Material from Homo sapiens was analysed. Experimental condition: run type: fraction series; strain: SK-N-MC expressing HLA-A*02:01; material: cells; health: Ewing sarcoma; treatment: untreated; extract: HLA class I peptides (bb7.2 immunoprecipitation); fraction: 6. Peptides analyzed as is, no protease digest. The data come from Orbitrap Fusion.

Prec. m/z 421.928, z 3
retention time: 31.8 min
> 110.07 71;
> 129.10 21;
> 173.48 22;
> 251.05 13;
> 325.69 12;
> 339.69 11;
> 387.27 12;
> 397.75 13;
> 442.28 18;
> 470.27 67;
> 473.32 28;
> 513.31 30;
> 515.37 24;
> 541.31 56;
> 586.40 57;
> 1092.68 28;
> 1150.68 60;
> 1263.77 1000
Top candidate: RLAEAHAKVRL
Reliability: 99%
Molecular formula: C55H98N20O14
Explained intensity: 88%
Cleavages seen: 5 of 10
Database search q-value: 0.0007
Species: Homo sapiens
Precursor neutral mass: 1262.762 Da
Residues whose order the peaks leave open: R1-E4, V9-L11
What each peak is: 110.07 [Imm-H] | 339.69 [b6++] | 387.27 [y3] | 397.75 [y7++] | 442.28 [a4] | 470.27 [b4] | 513.31 [a5] | 515.37 [y4] | 541.31 [b5] | 586.40 [y5] | 1263.77 [precursor]